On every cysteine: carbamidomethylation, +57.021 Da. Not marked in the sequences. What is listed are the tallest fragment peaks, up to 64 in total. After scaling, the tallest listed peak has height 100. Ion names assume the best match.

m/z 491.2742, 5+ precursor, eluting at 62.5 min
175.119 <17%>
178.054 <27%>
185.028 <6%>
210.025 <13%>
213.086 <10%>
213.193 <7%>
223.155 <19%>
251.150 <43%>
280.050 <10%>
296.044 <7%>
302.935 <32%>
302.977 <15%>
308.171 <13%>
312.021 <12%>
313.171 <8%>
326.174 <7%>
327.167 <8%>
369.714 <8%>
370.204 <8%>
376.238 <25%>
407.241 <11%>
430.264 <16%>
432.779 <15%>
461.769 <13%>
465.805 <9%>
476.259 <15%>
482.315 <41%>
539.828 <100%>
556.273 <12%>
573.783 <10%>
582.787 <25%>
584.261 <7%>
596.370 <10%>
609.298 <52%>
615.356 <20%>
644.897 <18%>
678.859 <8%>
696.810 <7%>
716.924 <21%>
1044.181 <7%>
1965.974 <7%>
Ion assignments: 539.83 -> y9++; 609.30 -> b6; 251.15 -> b2; 482.32 -> y8++; 582.79 -> b12++; 376.24 -> y6++; 716.92 -> y13++; 615.36 -> y17+++; 223.16 -> a2; 644.90 -> y11++; 175.12 -> y1; 430.26 -> y11+++; 476.26 -> b5-H2O; 432.78 -> y7++; 308.17 -> b3; 556.27 -> int. PDAKGS; 407.24 -> b4; 573.78 -> b12-H2O++; 596.37 -> y10++; 213.09 -> int. DP; 326.17 -> int. PID
Matches: {"HLGVSDPDAKGSPIDVLHGLIRR": "secure, 99%"}
Modified residues: none
Elemental formula: C107H178N34O32
Calculated mass: 2451.3346 Da
Matched intensity: 70%
Bonds covered: 12 of 22
Protein: Isoform 3 of Protein Wiz (WIZ, O95785-3)
Location: 249-271
Neutral mass: 2451.335 Da

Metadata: The sample comes from Homo sapiens. Experimental condition: strain: HEK293; material: cells; extract: FLAG immunoprecipitation. Cleaved with trypsin. Which instrument and fragmentation? Q Exactive HF and HCD.